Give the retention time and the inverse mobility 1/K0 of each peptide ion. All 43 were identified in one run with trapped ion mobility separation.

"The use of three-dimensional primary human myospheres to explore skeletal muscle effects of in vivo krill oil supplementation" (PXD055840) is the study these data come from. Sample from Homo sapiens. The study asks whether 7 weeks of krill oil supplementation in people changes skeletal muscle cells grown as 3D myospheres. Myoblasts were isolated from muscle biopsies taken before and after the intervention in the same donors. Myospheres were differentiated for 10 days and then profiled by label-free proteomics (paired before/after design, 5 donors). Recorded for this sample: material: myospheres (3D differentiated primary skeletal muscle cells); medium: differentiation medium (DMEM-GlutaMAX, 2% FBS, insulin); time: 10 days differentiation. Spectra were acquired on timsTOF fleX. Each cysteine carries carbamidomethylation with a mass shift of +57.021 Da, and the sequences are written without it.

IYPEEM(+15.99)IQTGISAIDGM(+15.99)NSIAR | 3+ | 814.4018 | 33.5 min | 1.026
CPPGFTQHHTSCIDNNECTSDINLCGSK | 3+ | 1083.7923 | 19.5 min | 1.079
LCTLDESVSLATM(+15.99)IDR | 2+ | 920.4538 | 32.5 min | 1.108
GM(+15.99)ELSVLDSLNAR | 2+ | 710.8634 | 31.4 min | 0.993
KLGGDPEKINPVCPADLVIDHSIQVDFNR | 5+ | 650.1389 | 32.9 min | 0.891
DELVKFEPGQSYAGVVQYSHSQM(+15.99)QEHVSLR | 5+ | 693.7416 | 27.6 min | 0.921
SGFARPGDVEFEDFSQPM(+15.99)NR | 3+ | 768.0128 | 27.3 min | 0.880
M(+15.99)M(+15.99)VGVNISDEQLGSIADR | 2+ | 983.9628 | 28.9 min | 1.119
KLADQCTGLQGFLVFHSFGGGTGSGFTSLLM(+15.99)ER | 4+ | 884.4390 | 40.1 min | 1.109
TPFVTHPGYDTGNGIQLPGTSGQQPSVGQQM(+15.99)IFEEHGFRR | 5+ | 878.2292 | 29.6 min | 1.029
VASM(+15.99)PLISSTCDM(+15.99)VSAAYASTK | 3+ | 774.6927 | 27.1 min | 0.974
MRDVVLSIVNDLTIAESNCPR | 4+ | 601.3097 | 41.1 min | 0.860
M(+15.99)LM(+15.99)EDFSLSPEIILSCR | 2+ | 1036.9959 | 38.6 min | 1.171
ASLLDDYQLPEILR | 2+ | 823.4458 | 39.8 min | 1.054
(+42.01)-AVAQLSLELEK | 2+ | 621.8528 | 25.2 min | 0.910
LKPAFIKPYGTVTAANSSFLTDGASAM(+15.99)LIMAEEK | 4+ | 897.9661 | 34.1 min | 0.993
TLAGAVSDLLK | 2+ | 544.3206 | 34.0 min | 0.883
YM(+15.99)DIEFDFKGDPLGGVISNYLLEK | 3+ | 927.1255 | 41.9 min | 0.988
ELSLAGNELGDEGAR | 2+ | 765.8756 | 24.6 min | 0.999
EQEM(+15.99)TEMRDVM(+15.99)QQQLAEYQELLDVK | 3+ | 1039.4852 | 36.5 min | 1.043
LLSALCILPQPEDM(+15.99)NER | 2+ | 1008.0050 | 35.5 min | 1.157
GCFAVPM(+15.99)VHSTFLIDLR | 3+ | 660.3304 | 35.5 min | 0.858
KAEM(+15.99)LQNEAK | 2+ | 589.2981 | 27.3 min | 0.870
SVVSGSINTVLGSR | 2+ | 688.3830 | 27.8 min | 0.933
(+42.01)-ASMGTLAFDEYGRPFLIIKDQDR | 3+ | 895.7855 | 39.6 min | 1.027
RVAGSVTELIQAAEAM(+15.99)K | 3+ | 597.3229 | 31.7 min | 0.864
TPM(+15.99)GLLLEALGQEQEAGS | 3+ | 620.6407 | 40.8 min | 0.861
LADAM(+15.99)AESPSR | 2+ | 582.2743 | 14.1 min | 0.855
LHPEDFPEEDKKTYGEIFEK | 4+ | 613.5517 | 23.7 min | 0.868
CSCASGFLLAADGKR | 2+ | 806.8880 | 23.1 min | 1.073
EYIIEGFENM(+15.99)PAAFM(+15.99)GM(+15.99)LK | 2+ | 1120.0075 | 34.5 min | 1.213
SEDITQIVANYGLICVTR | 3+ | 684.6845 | 40.3 min | 0.915
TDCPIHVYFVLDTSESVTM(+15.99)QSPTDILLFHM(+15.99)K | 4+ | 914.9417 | 39.0 min | 1.071
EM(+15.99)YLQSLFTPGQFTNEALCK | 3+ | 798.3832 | 38.2 min | 0.917
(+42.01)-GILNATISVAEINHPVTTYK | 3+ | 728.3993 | 33.4 min | 0.925
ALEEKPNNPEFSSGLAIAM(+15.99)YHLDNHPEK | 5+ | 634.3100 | 27.4 min | 0.879
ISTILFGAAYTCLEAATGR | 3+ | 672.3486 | 41.2 min | 0.905
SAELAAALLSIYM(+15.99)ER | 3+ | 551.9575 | 41.2 min | 0.876
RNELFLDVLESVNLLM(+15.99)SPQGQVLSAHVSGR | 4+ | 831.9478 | 42.0 min | 1.034
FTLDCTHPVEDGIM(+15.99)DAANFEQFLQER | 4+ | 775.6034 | 40.6 min | 0.933
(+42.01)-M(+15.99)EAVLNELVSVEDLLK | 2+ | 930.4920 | 42.2 min | 1.189
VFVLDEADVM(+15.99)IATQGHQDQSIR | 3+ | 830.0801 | 31.4 min | 1.034
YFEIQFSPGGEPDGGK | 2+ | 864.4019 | 31.7 min | 1.055